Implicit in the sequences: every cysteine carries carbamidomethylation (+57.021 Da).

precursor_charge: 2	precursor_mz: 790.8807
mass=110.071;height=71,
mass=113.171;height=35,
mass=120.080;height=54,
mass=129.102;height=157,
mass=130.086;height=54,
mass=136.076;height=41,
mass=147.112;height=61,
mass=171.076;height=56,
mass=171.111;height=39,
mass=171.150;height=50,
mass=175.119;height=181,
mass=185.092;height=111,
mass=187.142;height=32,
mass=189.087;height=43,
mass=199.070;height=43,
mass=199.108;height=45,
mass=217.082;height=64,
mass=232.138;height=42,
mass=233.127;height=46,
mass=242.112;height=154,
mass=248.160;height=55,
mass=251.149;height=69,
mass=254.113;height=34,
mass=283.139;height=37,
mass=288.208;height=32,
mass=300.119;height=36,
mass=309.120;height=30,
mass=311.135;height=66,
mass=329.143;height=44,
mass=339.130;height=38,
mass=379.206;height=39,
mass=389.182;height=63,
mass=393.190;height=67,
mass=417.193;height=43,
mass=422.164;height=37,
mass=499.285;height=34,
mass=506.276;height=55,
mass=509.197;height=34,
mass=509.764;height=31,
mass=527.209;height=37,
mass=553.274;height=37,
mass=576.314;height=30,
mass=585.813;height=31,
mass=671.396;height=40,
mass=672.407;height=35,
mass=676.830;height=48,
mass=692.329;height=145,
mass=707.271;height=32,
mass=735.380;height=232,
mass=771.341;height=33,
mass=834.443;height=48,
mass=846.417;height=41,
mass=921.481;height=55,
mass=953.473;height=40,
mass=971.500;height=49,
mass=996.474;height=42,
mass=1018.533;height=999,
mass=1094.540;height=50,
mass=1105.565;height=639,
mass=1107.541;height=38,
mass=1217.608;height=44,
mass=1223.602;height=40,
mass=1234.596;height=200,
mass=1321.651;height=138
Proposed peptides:
- GTTSESPSVTQLSMR (confidence 0.99)
Mods: none
Elemental formula: C63H109N19O26S
Monoisotopic mass: 1579.7512 Da
Precursor mass error: -2.7 ppm
Intensity explained: 59%
Bond coverage: 10 of 14
Precursor neutral mass: 1579.747 Da
Fragment ions: 1018.53 y(9), 1105.57 y(10), 735.38 y(6), 1234.60 y(11), 175.12 y(1), 242.11 b(3)-H2O, 1321.65 y(12), 185.09 int(SP), 393.19 y(3), 217.08 int(SE), 171.08 int(TS-H2O), 506.28 y(4), 921.48 y(8), 834.44 y(7), 329.14 b(4)-H2O, 189.09 int(TS), 199.07 int(SE-H2O), 509.76 y(9)++

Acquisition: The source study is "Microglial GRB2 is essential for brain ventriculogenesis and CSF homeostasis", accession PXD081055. In terms of species, the sample is from Mus musculus. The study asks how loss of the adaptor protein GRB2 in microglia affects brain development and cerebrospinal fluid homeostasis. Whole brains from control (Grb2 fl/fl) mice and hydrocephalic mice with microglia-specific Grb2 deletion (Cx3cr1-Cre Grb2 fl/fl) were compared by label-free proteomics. Experimental condition: material: whole brain; genotype: microglia-specific Grb2 knockout (Cx3cr1-Cre Grb2 fl/fl); health: hydrocephalus. The protease used was trypsin. Instrument = Q Exactive Plus; fragmentation = HCD.